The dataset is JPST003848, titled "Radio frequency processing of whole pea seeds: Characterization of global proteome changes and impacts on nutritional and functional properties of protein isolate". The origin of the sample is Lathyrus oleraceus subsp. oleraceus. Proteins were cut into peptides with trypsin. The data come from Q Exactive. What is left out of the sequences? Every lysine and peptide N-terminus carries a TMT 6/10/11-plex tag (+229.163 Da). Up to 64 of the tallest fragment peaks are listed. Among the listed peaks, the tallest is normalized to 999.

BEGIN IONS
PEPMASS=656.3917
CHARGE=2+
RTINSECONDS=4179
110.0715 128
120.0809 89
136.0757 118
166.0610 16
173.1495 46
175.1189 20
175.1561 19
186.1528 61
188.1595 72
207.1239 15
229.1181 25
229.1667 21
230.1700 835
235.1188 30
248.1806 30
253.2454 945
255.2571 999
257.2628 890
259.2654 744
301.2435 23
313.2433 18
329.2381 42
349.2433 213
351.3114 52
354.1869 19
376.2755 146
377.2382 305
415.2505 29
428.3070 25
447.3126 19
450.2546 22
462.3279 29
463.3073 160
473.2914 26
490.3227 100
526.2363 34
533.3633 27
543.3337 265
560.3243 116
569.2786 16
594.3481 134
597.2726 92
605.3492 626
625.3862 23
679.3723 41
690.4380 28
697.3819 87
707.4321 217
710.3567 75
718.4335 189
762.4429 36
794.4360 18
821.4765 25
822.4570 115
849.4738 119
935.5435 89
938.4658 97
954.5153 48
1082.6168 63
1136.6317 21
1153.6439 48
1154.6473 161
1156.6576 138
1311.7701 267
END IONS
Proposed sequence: FLDLMSK - high
Share of listed intensity explained: 39%
Bond coverage: 6 of 6
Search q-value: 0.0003
Measured neutral mass: 1310.769 Da
Order not shown by the fragments: none
Peaks accounted for: 376.28 (y1), 463.31 (y2), 594.35 (y3), 707.43 (y4), 822.46 (y5), 935.54 (y6), 377.24 (b1), 490.32 (b2), 605.35 (b3), 718.43 (b4), 849.47 (b5), 349.24 (a1), 462.33 (a2), 690.44 (a4), 821.48 (a5), 1311.77 (precursor), 120.08 (imm(F)), 230.17 (intact tag)